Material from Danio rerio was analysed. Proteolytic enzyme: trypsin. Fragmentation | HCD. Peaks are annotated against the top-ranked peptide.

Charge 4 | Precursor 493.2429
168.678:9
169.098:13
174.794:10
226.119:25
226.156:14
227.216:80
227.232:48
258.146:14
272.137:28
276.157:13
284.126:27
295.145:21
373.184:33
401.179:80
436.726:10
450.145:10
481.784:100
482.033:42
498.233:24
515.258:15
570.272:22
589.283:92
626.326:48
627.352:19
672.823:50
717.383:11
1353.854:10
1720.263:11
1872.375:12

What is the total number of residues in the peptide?
The peptide is 17 residues long.

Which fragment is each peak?
276.157 = y2 +EK, 589.283 = y5 +PSE, 295.145 = y5^2+, 717.383 = y6 +K, 672.823 = y12^2+, 272.137 = b2 +RD, 401.179 = b3 +E, 498.233 = b4 +P, 626.326 = b5 +K, 570.272 = b10^2+, 258.146 = y2-18, 373.184 = a3, 169.098 = int. PA, 226.156 = int. PK, 284.126 = int. PAD

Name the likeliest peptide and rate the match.
RDEPKPADTENKPSEEK [very high]

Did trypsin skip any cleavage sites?
1 altogether: after R1.

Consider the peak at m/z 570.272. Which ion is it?
Ion b10^2+ is the peak at m/z 570.272: the first 10 residues (RDEPKPADTE), charge 2+.

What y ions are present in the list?
y2, y5, y6 and y12.

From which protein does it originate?
Serrate RNA effector molecule homolog (srrt, Q66I22), residues 297 to 313.